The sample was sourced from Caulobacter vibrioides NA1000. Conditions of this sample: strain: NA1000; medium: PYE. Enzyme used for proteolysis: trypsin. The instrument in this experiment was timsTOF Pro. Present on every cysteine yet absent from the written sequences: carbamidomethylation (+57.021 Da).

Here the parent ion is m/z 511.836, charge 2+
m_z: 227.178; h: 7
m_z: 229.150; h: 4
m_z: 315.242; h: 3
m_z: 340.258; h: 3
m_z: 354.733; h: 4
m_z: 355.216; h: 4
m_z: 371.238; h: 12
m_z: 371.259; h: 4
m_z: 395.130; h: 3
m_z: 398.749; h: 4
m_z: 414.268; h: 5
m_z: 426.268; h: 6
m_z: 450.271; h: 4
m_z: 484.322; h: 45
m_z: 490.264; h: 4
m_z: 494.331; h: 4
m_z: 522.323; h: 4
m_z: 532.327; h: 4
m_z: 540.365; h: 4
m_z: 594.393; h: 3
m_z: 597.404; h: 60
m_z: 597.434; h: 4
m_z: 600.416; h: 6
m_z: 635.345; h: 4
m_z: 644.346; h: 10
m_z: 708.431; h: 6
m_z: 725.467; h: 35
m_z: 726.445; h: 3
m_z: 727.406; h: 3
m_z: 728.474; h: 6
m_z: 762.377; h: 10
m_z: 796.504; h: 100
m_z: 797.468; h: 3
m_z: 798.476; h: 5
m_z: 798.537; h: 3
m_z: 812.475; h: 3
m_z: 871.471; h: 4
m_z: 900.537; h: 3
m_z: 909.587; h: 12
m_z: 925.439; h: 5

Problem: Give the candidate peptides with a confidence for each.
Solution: LLAQILPVR
Estimated confidence: 0.99

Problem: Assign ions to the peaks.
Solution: 796.50 -> y_7, 597.40 -> y_5, 484.32 -> y_4, 725.47 -> y_6, 371.24 -> y_3, 909.59 -> y_8, 227.18 -> b_2, 708.43 -> y_6-17, 426.27 -> b_4, 398.75 -> y_7^2, 522.32 -> b_5-17

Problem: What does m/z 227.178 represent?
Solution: The ion b_2 accounts for m/z 227.178: the first 2 residues (LL), charge 1+.

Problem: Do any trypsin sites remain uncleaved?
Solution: None present.

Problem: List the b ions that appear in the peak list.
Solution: b2 and b4.